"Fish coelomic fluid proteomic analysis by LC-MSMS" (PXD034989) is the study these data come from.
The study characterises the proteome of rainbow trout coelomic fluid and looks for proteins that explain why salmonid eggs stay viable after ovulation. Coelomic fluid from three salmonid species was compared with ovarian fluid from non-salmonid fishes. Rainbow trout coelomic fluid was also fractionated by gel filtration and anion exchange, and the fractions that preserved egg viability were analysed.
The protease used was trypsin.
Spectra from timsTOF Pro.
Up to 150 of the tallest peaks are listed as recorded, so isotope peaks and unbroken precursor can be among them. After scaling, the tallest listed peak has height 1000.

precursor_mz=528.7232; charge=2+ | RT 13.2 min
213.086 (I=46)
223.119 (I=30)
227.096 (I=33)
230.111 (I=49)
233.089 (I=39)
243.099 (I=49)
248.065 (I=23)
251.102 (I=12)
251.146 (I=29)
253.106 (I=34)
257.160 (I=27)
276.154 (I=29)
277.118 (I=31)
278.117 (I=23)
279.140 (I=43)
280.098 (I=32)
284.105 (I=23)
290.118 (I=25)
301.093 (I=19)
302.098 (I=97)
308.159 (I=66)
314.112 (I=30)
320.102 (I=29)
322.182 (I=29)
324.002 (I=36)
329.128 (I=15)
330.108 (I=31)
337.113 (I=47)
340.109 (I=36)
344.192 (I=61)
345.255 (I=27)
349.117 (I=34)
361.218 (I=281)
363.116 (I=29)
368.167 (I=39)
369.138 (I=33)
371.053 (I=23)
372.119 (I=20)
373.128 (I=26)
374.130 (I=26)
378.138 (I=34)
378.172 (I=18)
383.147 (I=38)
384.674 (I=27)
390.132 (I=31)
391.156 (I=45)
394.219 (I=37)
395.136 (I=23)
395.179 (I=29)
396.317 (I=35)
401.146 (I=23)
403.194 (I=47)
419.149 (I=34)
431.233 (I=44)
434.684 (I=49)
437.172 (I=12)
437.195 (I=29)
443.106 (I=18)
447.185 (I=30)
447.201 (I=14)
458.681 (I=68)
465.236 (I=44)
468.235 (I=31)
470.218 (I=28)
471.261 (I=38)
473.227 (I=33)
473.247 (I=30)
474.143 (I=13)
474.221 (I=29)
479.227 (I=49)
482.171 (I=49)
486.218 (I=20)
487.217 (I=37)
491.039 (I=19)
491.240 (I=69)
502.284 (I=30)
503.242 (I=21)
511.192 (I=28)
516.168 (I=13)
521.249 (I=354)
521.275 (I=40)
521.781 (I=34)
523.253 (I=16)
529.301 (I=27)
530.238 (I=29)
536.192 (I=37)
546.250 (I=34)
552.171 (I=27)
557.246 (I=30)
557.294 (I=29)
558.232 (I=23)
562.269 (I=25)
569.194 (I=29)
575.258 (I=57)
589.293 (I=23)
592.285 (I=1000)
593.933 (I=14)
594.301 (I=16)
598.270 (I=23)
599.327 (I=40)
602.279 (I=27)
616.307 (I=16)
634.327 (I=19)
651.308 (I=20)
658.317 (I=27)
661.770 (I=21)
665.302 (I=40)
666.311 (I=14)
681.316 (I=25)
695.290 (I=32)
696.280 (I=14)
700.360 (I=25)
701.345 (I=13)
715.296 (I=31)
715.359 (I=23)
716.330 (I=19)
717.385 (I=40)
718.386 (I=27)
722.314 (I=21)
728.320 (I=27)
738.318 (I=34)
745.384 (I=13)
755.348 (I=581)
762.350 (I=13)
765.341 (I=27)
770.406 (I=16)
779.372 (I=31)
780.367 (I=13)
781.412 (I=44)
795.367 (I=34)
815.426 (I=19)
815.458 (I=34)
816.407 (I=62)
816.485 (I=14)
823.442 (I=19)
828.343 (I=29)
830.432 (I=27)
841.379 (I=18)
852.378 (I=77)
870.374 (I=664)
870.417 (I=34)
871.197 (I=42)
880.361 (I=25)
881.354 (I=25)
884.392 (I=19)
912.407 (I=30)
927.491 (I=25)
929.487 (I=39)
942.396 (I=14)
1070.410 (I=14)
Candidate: GEDYAC[+57.0215]SVR
Assignment confidence: very strong, 99%
Modified residues: carbamidomethylation on C6; Formula: C42H65N13O17S; Calculated monoisotopic mass: 1055.4342 Da; Precursor mass error: -2.2 ppm; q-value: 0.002
Assigned peaks: y2-NH3 (257.160), b3 (302.098), y3-NH3 (344.192), y3 (361.218), internal YAC[+57.0215] (395.136), internal YAC[+57.0215]S (482.171), y4-H2O (503.242), y4 (521.249), b5 (536.192), y5-NH3 (575.258), y5 (592.285), y6-NH3 (738.318), y6 (755.348), y7 (870.374)